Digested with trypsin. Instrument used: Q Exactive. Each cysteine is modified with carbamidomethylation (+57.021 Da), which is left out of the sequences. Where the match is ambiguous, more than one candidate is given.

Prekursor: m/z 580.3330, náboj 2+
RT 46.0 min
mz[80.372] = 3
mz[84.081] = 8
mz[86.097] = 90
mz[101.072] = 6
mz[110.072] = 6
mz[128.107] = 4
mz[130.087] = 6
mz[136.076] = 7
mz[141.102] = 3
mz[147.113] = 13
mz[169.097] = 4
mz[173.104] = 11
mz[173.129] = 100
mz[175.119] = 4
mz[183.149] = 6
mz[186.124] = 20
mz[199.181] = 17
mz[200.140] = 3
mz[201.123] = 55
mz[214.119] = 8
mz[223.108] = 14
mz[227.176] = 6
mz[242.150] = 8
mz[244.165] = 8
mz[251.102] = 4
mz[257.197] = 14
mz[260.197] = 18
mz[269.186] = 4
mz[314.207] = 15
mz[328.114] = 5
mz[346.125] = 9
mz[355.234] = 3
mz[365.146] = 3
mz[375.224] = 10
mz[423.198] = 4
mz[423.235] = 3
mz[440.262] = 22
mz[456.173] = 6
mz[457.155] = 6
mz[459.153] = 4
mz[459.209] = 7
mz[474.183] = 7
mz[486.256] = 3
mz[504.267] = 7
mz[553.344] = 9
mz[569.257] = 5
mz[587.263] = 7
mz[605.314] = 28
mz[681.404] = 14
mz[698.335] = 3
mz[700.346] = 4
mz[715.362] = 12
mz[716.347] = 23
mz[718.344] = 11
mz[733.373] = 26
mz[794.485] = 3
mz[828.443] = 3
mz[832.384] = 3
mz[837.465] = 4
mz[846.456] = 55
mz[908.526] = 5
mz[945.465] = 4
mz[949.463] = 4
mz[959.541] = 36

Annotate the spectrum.
ion	m/z
y1	147.113
y2	260.197
y3	375.224
y4	504.267
y5	605.314
y6	733.373
y7	846.456
y8	959.541
b2	201.123
b3	314.207
y1-NH3	130.087
y4-H2O	486.256
y6-H2O	715.362
y6-NH3	716.347
y7-H2O	828.443
a2	173.129
int. II-CO	199.181
int. II	227.176
int. LQ	242.150
int. TED-H2O	328.114
int. TED	346.125
int. ILQ	355.234
int. TEDL	459.209
int. QTED	474.183
imm K-NH3	84.081
imm L/I	86.097
imm Q	101.072

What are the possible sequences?
SIILQTEDLK (secure)

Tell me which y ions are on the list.
y1, y2, y3, y4, y5, y6, y7 and y8.

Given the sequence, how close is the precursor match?
The mass error is +1.6 ppm, as the calculated m/z is 580.3321.